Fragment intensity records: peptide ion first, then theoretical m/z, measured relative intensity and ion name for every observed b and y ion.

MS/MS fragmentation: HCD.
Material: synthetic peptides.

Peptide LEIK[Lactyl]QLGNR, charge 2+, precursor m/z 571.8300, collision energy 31
175.119 65 y1
243.134 100 b2
289.162 6 y2
346.183 36 y3
394.225 16 y6^2
450.767 21 y7^2
459.267 27 y4
556.334 7 b4
587.326 52 y5
684.393 10 b5
787.442 61 y6
797.477 1 b6
900.526 60 y7
1029.569 26 y8

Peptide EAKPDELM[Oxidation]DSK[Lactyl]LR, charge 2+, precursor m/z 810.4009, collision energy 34
175.119 27 y1
201.087 3 b2
288.203 6 y2
329.182 5 b3
426.235 4 b4
488.319 7 y3
541.262 2 b5
575.351 38 y4
646.314 30 y10^2
690.378 15 y5
710.361 20 y11^2
745.880 2 y12^2
837.413 11 y6
950.498 14 y7
1079.540 16 y8
1194.567 12 y9
1291.620 100 y10

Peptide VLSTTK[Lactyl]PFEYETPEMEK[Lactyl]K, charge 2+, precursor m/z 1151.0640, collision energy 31
147.113 12 y1
213.160 27 b2
300.192 9 b3
347.229 28 y2
401.239 18 b4
476.271 25 y3
502.287 2 b5
607.312 28 y4
702.403 12 b6
736.355 2 y5
800.366 25 y12^2
833.407 50 y6
847.912 4 b14^2
900.424 59 y13^2
934.455 39 y7
946.524 3 b8
1063.498 9 y8
1226.561 17 y9
1355.604 13 y10
1502.672 5 y11
1565.773 8 b13
1599.725 100 y12
1694.816 2 b14
1799.841 25 y13
1825.856 5 b15
1900.888 4 y14

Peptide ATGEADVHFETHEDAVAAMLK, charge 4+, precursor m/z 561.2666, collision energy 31
147.113 67 y1
173.092 100 b2
230.114 8 b3
260.197 40 y2
352.212 2 y7^2
359.156 7 b4
391.237 9 y3
430.193 1 b5
462.274 13 y4
464.712 1 b9^2
529.233 2 b10^2
533.312 24 y5
533.593 22 y14^3
542.776 20 y10^2
545.220 4 b6
566.615 11 y15^3
570.585 1 b16^3
593.300 23 y11^2
604.958 15 y16^3
628.637 48 y17^3
632.380 13 y6
648.286 1 b12^2
657.822 10 y12^2
671.651 8 y18^3
690.658 64 y19^3
699.318 6 b20^3
703.417 13 y7
712.807 6 b13^2
724.341 1 y20^3
731.356 37 y13^2
770.321 16 b14^2
799.885 50 y14^2
805.840 8 b15^2
818.444 35 y8
849.419 16 y15^2
855.374 5 b16^2
890.892 7 b17^2
906.933 8 y16^2
926.411 7 b18^2
942.451 18 y17^2
947.487 35 y9
1035.484 6 y19^2
1084.546 5 y10
1185.593 6 y11
1314.636 1 y12
1424.608 1 b13
1539.635 1 b14

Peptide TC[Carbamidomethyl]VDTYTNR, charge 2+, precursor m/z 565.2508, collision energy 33
175.119 19 y1
262.086 54 b2
289.162 4 y2
361.154 3 b3
390.210 8 y3
434.712 2 y7^2
476.181 3 b4
514.727 2 y8^2
553.273 21 y4
654.321 51 y5
769.348 91 y6
868.416 100 y7
1028.447 6 y8

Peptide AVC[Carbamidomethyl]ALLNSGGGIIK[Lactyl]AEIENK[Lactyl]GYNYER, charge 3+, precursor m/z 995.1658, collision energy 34
171.113 14 b2
175.119 46 y1
304.162 19 y2
402.181 27 b4
467.225 19 y3
515.265 14 b5
581.268 31 y4
628.349 5 b6
744.331 19 y5
801.353 100 y6
1000.488 6 b11
1001.469 34 y7
1113.572 4 b12
1115.512 53 y8
1244.554 66 y9
1357.638 34 y10
1486.681 37 y11
1557.718 49 y12
1757.834 17 y13
1870.918 7 y14